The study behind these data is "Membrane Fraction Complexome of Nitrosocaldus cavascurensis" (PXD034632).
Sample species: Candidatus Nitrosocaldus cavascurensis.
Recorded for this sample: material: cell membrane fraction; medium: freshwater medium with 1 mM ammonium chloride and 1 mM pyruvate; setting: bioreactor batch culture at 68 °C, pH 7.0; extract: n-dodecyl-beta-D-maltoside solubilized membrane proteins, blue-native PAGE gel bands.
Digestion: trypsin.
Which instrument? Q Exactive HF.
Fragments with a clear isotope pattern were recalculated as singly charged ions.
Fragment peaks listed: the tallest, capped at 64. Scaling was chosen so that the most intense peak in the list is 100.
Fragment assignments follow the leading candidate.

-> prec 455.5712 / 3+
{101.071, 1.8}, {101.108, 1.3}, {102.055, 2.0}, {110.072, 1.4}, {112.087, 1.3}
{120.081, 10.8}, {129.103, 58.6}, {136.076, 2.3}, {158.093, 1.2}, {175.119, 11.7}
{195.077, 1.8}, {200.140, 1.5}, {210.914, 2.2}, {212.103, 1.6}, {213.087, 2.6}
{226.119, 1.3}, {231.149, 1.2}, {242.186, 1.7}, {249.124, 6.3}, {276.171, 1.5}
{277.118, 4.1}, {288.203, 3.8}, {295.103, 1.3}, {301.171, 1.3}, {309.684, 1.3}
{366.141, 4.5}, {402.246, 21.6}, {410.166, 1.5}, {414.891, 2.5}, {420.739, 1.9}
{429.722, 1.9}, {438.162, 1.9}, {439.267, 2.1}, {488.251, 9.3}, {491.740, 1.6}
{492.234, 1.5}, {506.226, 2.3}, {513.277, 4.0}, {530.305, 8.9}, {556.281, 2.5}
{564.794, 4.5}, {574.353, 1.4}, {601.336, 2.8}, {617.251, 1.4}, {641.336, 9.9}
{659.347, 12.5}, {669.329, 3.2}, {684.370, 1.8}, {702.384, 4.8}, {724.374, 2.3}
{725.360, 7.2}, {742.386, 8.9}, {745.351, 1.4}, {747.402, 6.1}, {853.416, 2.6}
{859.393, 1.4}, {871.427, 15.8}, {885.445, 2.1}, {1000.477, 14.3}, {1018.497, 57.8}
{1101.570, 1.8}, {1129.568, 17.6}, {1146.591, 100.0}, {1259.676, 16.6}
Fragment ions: no assignments
Call: no reliable match